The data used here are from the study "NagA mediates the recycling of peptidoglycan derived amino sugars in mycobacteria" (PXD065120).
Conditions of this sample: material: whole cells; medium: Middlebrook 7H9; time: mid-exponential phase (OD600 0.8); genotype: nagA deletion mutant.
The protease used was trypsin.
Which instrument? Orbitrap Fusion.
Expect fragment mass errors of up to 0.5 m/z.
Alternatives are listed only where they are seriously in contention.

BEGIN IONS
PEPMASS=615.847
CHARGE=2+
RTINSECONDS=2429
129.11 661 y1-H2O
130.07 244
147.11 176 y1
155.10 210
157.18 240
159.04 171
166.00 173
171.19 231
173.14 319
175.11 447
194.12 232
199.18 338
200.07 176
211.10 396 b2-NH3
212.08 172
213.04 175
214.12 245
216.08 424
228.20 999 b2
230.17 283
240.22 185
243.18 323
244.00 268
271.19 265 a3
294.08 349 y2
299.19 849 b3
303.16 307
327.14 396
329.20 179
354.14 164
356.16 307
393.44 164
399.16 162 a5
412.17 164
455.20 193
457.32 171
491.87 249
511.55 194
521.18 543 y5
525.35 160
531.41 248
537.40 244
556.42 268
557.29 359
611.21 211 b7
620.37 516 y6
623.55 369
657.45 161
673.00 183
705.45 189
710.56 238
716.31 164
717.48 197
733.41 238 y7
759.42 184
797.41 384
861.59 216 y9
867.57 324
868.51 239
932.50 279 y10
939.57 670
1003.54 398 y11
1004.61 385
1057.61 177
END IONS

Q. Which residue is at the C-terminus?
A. Lysine, written K.

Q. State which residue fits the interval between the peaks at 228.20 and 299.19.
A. Subtraction gives 70.99, which matches the residue mass of alanine (A) (71.04).

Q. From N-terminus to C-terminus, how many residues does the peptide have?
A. It contains 13 residues.

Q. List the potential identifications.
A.
1) VQAAGAIVGAVM[+15.9949]K, 99%

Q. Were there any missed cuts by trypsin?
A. There are none.

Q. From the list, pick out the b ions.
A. b2, b3 and b7.

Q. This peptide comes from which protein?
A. Aspartyl/glutamyl-tRNA(Asn/Gln) amidotransferase subunit B (gatB, A0QUX1), residues 469 to 481.